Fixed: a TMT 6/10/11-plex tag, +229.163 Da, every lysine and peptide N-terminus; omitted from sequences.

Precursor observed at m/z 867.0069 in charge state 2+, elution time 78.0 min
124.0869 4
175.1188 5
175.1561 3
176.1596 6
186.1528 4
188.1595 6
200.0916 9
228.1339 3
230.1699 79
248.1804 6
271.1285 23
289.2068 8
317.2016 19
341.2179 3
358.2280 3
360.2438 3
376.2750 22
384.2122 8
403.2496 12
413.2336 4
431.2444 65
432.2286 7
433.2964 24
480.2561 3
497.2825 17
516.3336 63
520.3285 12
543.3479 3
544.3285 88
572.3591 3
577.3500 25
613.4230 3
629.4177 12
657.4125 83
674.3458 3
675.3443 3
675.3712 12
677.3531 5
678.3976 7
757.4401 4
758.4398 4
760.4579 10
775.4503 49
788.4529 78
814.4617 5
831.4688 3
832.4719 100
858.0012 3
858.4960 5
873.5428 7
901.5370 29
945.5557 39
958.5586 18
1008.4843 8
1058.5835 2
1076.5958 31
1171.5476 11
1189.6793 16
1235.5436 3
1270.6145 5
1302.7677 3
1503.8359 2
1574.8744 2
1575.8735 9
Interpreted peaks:
y(1) +K	376.2750
y(2) +G	433.2964
y(3) +S	520.3285
y(4) +G	577.3500
y(5) +T	678.3976
y(6) +P	775.4503
y(7) +G	832.4719
y(8) +L	945.5557
y(9) +M	1076.5958
y(10) +I	1189.6793
y(11) +I	1302.7677
b(1) +S	317.2016
b(2) +N	431.2444
b(3) +I	544.3285
b(4) +I	657.4125
b(5) +M	788.4529
b(6) +L	901.5370
b(7) +G	958.5586
y(6)-H2O	757.4401
y(7)-H2O	814.4617
y(9)-H2O	1058.5835
b(2)-H2O	413.2336
a(1)	289.2068
a(2)	403.2496
a(3)	516.3336
a(4)	629.4177
a(5)	760.4579
a(6)	873.5428
precursor-H2O++	858.0012
precursor-NH3++	858.4960
NI internal	228.1339
NII internal	341.2179
tag ion	230.1699
Proposed peptides:
  SNIIMLGPTGSGK (99%)
Mass error: +1.9 ppm
Share of listed intensity explained: 83%
Bonds covered: 12 of 12
Protein: Caseinolytic protease chaperone subunit, isoform C (ClpX, A0A0B4LID7)
Position in protein: 328-340
Neutral mass: 1731.999 Da
Order taken from the database: none

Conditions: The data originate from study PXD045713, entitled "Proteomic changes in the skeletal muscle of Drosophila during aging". Sample from Drosophila melanogaster. Thoraces (50 per sample) homogenised in 8 M urea, LysC/trypsin digestion, TMT 10-plex labelling, pooled, basic pH reverse-phase fractionation, acidic pH C18 nanoLC-MS/MS on Orbitrap Fusion, data-dependent HCD. Sample conditions: run type: fraction series; strain: w1118; material: thorax (skeletal muscle), male; mixed conditions: age 1 week and 8 weeks; fraction: 8. The peptides come from proteins digested with trypsin. MS2 spectra: HCD, acquired on Orbitrap Fusion.